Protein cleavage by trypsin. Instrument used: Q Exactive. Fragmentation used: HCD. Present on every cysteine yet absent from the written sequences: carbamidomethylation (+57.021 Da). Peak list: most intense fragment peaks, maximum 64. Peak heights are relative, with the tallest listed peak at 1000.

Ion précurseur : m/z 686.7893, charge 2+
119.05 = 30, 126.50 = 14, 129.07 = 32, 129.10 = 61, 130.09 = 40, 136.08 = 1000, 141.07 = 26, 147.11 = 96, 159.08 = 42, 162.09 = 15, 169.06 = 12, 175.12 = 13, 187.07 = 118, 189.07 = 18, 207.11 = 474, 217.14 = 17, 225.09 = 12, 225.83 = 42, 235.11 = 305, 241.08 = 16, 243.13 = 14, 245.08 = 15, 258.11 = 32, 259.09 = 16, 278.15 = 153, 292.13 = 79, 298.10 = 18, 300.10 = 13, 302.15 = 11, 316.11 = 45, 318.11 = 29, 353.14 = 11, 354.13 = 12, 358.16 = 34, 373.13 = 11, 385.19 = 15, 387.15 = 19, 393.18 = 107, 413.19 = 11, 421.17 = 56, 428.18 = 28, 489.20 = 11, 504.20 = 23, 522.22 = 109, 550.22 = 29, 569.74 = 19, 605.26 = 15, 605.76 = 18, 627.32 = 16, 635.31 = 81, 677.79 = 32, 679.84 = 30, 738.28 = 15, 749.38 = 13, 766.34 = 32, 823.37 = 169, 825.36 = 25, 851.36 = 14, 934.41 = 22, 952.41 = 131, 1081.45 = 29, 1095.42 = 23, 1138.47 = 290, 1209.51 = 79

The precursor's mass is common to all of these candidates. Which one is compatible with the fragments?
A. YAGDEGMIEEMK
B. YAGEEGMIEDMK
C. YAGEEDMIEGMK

Answer: B
Ion matches (b and y): 10 for A, 20 for B and 14 for C.

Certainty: almost certain
What each peak is: {"internal AG": 129.07, "y1-H2O": 129.10, "y1-NH3": 130.09, "Y immonium": 136.08, "y1": 147.11, "internal GE-CO": 159.08, "internal GE-H2O": 169.06, "internal GE": 187.07, "internal GM": 189.07, "a2": 207.11, "b2": 235.11, "internal EE-H2O": 241.08, "internal IE": 243.13, "internal ED": 245.08, "internal AGE": 258.11, "internal EE": 259.09, "y2": 278.15, "b3": 292.13, "internal GEE-H2O": 298.10, "internal EGM-H2O": 300.10, "internal GMI": 302.15, "internal GEE": 316.11, "internal EGM": 318.11, "internal IED": 358.16, "internal GEEG": 373.13, "internal AGEE": 387.15, "y3": 393.18, "b4": 421.17, "internal MIED": 489.20, "y4": 522.22, "b5": 550.22, "y10²⁺": 569.74, "y11²⁺": 605.26, "y11²⁺ iso1": 605.76, "y5": 635.31, "precursor-H2O²⁺": 677.79, "b7": 738.28, "y6": 766.34, "y7": 823.37, "b8": 851.36, "y8-H2O": 934.41, "y8": 952.41, "y9": 1081.45, "b10": 1095.42, "y10": 1138.47, "y11": 1209.51}